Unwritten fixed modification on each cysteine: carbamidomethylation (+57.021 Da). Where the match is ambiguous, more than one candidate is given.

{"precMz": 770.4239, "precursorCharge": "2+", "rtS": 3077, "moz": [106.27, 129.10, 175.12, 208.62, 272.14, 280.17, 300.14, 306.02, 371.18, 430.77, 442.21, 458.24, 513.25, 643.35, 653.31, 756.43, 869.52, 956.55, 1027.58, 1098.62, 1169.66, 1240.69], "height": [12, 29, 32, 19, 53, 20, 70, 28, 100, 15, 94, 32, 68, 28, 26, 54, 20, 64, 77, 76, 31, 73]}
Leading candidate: [+26.0157]-LCAAAASILGKPADR
Assignment confidence: 90%
Modifications: an acetaldehyde adduct on the N-terminus
Precursor error: +6.1 ppm
Matched intensity: 88%
Bonds covered: 10 of 14
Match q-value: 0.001
Residues whose order the peaks leave open: L1-C2, G10-K11, P12-D14
Peak identities: 175.12 [y1]; 272.14 [a2]; 300.14 [b2]; 371.18 [b3]; 442.21 [b4]; 458.24 [y4]; 513.25 [b5]; 643.35 [y6]; 653.31 [b7-H2O]; 756.43 [y7]; 869.52 [y8]; 956.55 [y9]; 1027.58 [y10]; 1098.62 [y11]; 1169.66 [y12]; 1240.69 [y13]

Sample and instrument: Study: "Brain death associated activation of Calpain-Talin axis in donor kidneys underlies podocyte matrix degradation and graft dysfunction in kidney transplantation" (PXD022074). The sample analysed here came from Homo sapiens. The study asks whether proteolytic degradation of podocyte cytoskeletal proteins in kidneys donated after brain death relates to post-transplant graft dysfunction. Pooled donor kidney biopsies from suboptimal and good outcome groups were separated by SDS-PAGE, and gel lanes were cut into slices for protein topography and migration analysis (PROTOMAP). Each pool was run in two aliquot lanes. Experimental condition: run type: fraction series; material: kidney cortex biopsy, pooled; fraction: gel slice 23. Digestion enzyme: trypsin. Instrument: Q Exactive HF.